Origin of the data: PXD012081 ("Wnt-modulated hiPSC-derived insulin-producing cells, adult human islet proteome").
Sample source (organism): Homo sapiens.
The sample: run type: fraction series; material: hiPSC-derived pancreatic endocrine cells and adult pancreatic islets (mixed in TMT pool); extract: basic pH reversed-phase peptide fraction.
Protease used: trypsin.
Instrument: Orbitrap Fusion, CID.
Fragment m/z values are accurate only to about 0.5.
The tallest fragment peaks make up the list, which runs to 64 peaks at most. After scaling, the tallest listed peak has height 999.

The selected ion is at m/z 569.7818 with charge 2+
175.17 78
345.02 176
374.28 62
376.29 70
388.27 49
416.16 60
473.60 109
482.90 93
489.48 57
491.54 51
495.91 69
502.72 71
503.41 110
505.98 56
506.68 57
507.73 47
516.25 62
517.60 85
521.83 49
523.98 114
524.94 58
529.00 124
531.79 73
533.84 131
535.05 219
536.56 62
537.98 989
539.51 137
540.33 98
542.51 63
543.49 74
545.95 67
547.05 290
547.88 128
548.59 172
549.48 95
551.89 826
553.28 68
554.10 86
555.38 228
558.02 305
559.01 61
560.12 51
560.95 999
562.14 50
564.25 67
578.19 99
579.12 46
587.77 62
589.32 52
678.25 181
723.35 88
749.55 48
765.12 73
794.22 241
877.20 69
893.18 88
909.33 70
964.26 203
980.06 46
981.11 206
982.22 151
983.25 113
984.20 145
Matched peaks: 794.22 is y7, 345.02 is b1, 416.16 is b2, 547.05 is b3, 678.25 is b4, 765.12 is b5, 893.18 is b6, 964.26 is b7, 560.95 is precursor-H2O 2+, 547.88 is b3 isotope
Candidate: (tmt)-DAMMSQAR
Certainty: 0.99
Close rivals: none
Formula: C42[13C]4H80N13[15N]O15S2 | Explained intensity: 27% | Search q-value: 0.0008 | Neutral mass: 1137.549 Da